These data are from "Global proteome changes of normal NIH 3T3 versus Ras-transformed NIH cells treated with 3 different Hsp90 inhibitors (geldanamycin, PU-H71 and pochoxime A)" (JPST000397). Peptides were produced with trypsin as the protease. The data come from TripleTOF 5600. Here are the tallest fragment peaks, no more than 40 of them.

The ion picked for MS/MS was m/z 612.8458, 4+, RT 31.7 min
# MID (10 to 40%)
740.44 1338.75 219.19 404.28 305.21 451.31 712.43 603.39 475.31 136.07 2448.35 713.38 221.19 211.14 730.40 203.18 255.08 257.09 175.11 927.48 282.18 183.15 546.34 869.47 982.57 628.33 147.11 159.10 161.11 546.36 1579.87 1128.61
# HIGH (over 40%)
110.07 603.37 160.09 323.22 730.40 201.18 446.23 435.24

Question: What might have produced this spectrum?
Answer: (itraq8)-VAAGHELQPLAIVDQRPSSR
Assignment confidence: confident

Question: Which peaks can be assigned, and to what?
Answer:
mz,ion
110.07,Imm-H
603.37,b4
730.40,y6
446.23,y4
435.24,b6²⁺
740.44,b5
1338.75,y12
404.28,b1
305.21,whole tag
475.31,b2
2448.35,parent
713.38,y6-NH3
211.14,internal PL
282.18,internal PLA
183.15,internal PL-CO
869.47,b6
982.57,b7
546.36,b3
1579.87,y14
1128.61,y10

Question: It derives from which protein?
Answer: Gap junction alpha-1 protein (Gja1, P23242), residues 347 to 366.

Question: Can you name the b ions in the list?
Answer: b1, b2, b3, b4, b5, b6 and b7.

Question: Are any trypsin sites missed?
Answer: Missed cleavages: none.